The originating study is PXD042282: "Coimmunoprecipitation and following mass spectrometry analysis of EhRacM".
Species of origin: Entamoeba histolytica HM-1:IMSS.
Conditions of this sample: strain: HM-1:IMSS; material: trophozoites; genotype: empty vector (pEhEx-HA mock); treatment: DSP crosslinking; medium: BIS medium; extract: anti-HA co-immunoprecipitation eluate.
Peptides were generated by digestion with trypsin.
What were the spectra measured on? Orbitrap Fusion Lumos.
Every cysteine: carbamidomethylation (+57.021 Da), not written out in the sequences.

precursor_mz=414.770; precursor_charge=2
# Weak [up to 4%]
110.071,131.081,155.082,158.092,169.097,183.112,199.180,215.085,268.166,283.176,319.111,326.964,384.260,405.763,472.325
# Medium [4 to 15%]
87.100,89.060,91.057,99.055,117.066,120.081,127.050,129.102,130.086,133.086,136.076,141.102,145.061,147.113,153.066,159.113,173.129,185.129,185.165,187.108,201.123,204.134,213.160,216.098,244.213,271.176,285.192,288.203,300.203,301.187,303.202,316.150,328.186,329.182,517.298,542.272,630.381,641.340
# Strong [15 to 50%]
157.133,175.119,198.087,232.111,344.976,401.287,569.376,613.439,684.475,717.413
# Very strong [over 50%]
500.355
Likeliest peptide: GSAIVIIR, probability 99%
Theoretical neutral mass: 827.5229 Da
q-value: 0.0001
Protein: Ral GTPase-activating protein subunit alpha/beta N-terminal domain-containing protein (EHI_170170, C4M1D9)
Species: Entamoeba histolytica
Measured neutral mass: 827.525 Da
Order not fixed by the main ion series: G1-S2
What each peak is: 500.36 is y(4), 198.09 is b(3)-18, 613.44 is y(5), 401.29 is y(3), 175.12 is y(1), 684.48 is y(6), 157.13 is internal AI-28, 216.10 is b(3), 271.18 is y(2)-17, 117.07 is a(2), 145.06 is b(2), 288.20 is y(2), 213.16 is internal IV, 301.19 is a(4), 185.17 is internal IV-28, 185.13 is internal AI, 127.05 is b(2)-18, 329.18 is b(4), 384.26 is y(3)-17, 405.76 is precursor-18(2+), 158.09 is y(1)-17